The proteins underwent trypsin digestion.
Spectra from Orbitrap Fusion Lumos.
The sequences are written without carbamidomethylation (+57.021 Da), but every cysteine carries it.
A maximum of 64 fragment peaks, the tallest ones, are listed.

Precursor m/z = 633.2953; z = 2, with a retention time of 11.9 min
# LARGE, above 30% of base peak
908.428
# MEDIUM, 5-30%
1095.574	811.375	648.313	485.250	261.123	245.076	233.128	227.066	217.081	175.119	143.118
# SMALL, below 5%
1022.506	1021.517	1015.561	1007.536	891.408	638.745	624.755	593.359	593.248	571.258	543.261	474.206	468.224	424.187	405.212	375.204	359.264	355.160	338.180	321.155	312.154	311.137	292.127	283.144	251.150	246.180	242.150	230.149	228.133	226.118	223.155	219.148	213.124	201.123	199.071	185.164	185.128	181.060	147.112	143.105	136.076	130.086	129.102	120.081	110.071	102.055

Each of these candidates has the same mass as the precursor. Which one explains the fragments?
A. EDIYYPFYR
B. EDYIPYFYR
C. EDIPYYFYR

Best fit: C
How many b and y ions match? 6 for A, 6 for B and 8 for C.

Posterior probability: 99%
Explained peaks:
a1 102.055
Imm-F 120.081
Imm-Y 136.076
y1 175.119
a2 217.081
b2-18 227.066
internal-PY-28 233.128
b2 245.076
internal-PY 261.123
internal-YF-28 283.144
internal-YF 311.137
y2-17 321.155
y2 338.180
internal-PYY 424.187
y3-17 468.224
y3 485.250
internal-PYYF 571.258
y4 648.313
y5 811.375
y6-17 891.408
y6 908.428
y7 1021.517